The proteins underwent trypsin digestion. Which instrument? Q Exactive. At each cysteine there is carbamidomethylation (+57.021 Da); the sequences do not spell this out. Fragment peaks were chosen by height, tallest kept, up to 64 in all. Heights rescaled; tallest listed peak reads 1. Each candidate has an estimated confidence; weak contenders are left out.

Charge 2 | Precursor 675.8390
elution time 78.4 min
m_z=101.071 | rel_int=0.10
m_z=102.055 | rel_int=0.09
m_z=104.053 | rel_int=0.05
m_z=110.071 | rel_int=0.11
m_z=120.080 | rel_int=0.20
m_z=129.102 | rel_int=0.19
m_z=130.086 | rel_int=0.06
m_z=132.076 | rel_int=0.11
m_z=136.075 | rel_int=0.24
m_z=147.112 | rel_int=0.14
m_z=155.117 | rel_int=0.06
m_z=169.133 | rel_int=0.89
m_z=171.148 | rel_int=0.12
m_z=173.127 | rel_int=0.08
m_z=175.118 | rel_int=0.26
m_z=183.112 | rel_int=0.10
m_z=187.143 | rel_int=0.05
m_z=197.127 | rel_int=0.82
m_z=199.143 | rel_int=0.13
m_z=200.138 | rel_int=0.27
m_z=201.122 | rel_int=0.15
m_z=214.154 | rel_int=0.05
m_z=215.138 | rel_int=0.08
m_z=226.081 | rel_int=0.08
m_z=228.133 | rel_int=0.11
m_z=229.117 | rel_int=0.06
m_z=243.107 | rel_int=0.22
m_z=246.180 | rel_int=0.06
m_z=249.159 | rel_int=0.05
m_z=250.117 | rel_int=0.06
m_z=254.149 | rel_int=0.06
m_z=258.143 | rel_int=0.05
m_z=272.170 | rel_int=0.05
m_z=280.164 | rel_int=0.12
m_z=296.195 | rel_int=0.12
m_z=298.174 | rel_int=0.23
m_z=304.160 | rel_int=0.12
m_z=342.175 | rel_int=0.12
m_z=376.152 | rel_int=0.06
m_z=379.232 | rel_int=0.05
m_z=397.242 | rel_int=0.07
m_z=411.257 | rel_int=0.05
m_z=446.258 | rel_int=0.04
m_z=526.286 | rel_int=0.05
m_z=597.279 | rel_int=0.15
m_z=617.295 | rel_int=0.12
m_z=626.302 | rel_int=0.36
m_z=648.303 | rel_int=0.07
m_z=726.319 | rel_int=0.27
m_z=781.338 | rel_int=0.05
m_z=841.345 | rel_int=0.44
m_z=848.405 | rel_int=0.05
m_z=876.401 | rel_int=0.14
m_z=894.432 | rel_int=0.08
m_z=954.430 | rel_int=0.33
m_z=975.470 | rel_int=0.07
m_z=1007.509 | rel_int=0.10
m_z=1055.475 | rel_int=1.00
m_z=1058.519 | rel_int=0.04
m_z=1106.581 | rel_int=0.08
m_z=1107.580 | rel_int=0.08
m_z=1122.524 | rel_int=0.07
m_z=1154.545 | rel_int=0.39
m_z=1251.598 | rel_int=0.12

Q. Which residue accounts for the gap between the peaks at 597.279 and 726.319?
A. Difference 129.040, in line with glutamate (E) (residue mass 129.043).

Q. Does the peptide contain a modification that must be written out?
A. No modifications to list.

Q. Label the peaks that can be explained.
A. {"y1+": 175.118, "y4+": 597.279, "y5+": 726.319, "y6+": 841.345, "y7+": 954.430, "y8+": 1055.475, "y9+": 1154.545, "y10+": 1251.598, "y10++": 626.302, "b2+": 197.127, "b3+": 296.195, "b4+": 397.242, "y10-H2O++": 617.295, "b4-H2O+": 379.232, "a2+": 169.133, "VT-CO internal": 173.127, "VT-H2O internal": 183.112, "TL-CO internal": 187.143, "VT internal": 201.122, "TL internal": 215.138, "LD internal": 229.117, "PVT-H2O internal": 280.164, "PVT internal": 298.174, "PVTL internal": 411.257, "PVTLD internal": 526.286, "imm E": 102.055, "imm Y": 136.075}

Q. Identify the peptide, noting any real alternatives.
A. VPVTLDEYCVR
How sure: 99%
Could also be: none in contention

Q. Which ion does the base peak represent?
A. The peak at m/z 1055.475 is y8+: the last 8 residues (TLDEYCVR), charge 1+.

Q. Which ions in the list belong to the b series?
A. b2, b3 and b4.

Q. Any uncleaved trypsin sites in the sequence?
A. Missed sites: 0.

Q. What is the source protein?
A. E2 ubiquitin-conjugating enzyme (cdc34a, A0A671VIR6), residues 185 to 195.